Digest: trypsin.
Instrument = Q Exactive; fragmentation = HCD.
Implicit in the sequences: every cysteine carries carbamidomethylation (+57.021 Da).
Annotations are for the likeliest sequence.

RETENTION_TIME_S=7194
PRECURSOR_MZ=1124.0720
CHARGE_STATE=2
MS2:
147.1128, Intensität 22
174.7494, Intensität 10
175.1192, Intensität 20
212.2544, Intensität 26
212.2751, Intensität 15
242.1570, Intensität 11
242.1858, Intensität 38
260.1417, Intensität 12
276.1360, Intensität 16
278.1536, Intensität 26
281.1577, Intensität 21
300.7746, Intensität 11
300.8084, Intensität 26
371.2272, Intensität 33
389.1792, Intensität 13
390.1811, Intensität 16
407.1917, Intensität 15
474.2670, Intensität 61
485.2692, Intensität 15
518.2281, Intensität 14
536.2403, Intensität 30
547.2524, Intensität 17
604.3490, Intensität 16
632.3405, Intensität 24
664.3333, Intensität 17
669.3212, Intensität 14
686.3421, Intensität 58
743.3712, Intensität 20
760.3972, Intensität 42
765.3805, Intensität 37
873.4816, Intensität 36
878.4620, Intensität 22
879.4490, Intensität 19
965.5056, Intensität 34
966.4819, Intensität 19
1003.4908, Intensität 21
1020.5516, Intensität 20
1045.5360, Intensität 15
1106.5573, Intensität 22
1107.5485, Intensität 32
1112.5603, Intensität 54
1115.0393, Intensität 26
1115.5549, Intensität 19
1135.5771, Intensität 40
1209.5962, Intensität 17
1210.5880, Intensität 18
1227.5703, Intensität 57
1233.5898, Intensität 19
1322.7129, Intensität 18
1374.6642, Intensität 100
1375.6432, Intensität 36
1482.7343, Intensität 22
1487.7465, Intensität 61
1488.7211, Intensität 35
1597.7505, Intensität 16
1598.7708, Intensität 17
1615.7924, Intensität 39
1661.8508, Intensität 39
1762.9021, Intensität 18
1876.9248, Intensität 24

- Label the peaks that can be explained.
  147.1128,y1 +K
278.1536,y2 +M
407.1917,y3 +E
536.2403,y4 +E
664.3333,y5 +K
765.3805,y6 +T
878.4620,y7 +L
965.5056,y8 +S
1112.5603,y9 +F
1227.5703,y10 +D
1374.6642,y11 +F
1487.7465,y12 +I
1615.7924,y13 +Q
1762.9021,y14 +F
1876.9248,y15 +N
1003.4908,y16²⁺ +E
242.1858,b2 +IK
371.2272,b3 +E
485.2692,b4 +N
632.3405,b5 +F
760.3972,b6 +Q
873.4816,b7 +I
1020.5516,b8 +F
1135.5771,b9 +D
1482.7343,b12 +FSL
260.1417,y2-H2O
389.1792,y3-H2O
518.2281,y4-H2O
1209.5962,y10-H2O
1210.5880,y10-NH3
1598.7708,y13-NH3
743.3712,b6-NH3
604.3490,a5
1115.5549,precursor-NH3²⁺
276.1360,int FQ

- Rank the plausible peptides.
  1) IKENFQIFDFSLTKEEMK	firm